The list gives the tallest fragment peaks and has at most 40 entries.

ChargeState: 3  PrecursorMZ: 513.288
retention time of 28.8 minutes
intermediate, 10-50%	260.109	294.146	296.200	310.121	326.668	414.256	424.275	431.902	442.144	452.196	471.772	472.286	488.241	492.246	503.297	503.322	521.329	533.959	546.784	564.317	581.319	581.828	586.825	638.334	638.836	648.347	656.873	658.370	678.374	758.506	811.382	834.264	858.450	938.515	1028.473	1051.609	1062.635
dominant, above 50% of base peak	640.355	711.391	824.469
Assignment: NLMQLNLAHNTLR
Confidence: strong, 90%
Other possibilities: none in contention
Labelled peaks: {"y4": 503.297, "y10-H2O 2+": 581.319, "y10-NH3 2+": 581.828, "y5": 640.355, "y6": 711.391, "y7": 824.469, "y8": 938.515, "y9": 1051.609}

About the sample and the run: Sample organism: Ovis aries. Digestion of the proteins employed trypsin. The instrument in this experiment was timsTOF Pro.